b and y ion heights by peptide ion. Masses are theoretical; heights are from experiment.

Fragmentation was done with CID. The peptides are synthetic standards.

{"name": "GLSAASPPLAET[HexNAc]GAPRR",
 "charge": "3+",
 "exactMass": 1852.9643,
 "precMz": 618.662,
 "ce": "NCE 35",
 "ions": [[258.145,4,"b3"],[329.182,4,"b4"],[400.219,15,"b5"],[430.733,1,"y6 2+"],[487.251,12,"b6"],[556.331,90,"y5"],[584.304,4,"b7"],[587.315,2,"y9 2+"],[635.841,3,"y10 2+"],[684.367,54,"y11 2+"],[727.884,100,"y12 2+"],[763.402,67,"y13 2+"],[798.921,21,"y14 2+"],[842.437,52,"y15 2+"]]}

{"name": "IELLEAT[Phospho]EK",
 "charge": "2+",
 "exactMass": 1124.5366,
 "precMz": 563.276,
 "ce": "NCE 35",
 "ions": [[243.134,55,"b2"],[276.155,3,"y2"],[356.218,27,"b3"],[442.212,7,"y7 2+"],[457.169,15,"y3"],[469.302,27,"b4"],[506.734,3,"y8 2+"],[528.207,19,"y4"],[598.345,10,"b5"],[657.249,23,"y5"],[669.382,12,"b6"],[770.333,37,"y6"],[883.417,100,"y7"],[979.438,1,"b8"],[1012.460,6,"y8"]]}

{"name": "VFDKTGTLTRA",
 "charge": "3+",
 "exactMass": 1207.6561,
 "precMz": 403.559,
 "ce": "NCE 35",
 "ions": [[230.648,2,"y4 2+"],[247.144,15,"b2"],[347.204,6,"y3"],[362.171,1,"b3"],[375.195,2,"b7 2+"],[424.253,4,"y8 2+"],[460.288,4,"y4"],[481.767,100,"y9 2+"],[482.261,56,"b9 2+"],[555.301,59,"y10 2+"],[560.311,2,"b10 2+"],[561.336,2,"y5"],[618.357,1,"y6"],[719.405,2,"y7"],[749.383,1,"b7"]]}

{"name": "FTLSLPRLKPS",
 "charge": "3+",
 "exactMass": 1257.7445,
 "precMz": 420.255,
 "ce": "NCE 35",
 "ions": [[203.103,2,"y2"],[249.123,8,"b2"],[405.763,2,"y7 2+"],[408.242,2,"b7 2+"],[449.239,10,"b4"],[505.821,100,"y9 2+"],[556.345,14,"y10 2+"],[562.324,12,"b5"]]}

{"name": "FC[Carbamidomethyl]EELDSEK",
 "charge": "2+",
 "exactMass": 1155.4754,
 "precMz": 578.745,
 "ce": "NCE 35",
 "ions": [[308.106,31,"b2"],[363.187,10,"y3"],[437.149,8,"b3"],[478.214,12,"y4"],[505.211,18,"y8 2+"],[566.192,6,"b4"],[591.298,10,"y5"],[679.276,4,"b5"],[720.341,22,"y6"],[794.303,6,"b6"],[849.384,100,"y7"],[1009.414,8,"y8"],[1010.377,4,"b8"]]}

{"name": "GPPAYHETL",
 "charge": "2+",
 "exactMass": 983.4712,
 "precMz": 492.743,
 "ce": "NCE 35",
 "ions": [[155.081,9,"b2"],[233.150,2,"y2"],[252.134,3,"b3"],[323.171,6,"b4"],[362.192,2,"y3"],[376.672,2,"b7 2+"],[415.706,18,"y7 2+"],[427.196,18,"b8 2+"],[464.232,7,"y8 2+"],[486.235,5,"b5"],[499.251,2,"y4"],[623.294,20,"b6"],[662.314,11,"y5"],[733.352,9,"y6"],[752.336,5,"b7"],[830.404,100,"y7"],[853.384,10,"b8"]]}